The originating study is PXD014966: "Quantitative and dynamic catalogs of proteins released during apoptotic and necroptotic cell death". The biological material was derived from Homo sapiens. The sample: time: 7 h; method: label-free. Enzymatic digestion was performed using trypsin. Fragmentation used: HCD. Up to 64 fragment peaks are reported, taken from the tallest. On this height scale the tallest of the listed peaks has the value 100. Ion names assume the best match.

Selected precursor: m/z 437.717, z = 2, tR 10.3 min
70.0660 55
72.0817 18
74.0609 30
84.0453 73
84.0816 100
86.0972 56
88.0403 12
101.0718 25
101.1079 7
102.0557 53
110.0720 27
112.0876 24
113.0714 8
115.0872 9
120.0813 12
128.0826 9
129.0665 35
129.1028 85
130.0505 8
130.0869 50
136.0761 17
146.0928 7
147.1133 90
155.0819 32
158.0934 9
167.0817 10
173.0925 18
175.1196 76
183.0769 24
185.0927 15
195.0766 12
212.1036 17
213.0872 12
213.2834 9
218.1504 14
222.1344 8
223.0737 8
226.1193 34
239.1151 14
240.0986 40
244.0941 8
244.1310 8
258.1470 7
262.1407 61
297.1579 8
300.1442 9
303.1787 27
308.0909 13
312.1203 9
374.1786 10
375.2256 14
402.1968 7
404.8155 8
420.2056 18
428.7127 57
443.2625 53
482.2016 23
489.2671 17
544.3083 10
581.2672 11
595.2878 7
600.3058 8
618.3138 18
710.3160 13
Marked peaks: 147.1133 [y1]; 262.1407 [y2]; 375.2256 [y3]; 489.2671 [y4]; 618.3138 [y5]; 129.1028 [y1-H2O]; 130.0869 [y1-NH3]; 244.1310 [y2-H2O]; 600.3058 [y5-H2O]; 239.1151 [b2-H2O]; 240.0986 [b2-NH3]; 482.2016 [b4-H2O]; 595.2878 [b5-H2O]; 710.3160 [b6-H2O]; 101.0718 [a1]; 428.7127 [prec-H2O(2+)]; 84.0453 [immonium E-H2O]; 84.0816 [immonium K-NH3]; 86.0972 [immonium L/I]; 88.0403 [immonium D]; 101.1079 [immonium K]; 102.0557 [immonium E]
Shortlist:
#1 QQENIDK [very high, 99%]
Chemical formula: C35H59N11O15
Calculated mass: 873.4192 Da
Intensity explained: 52%
Bond coverage: 5 of 6
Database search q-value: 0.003
From protein: Protein diaphanous homolog 2 (DIAPH2, O60879)
Residues: 221-227
Neutral mass: 873.419 Da
Order taken from the database: none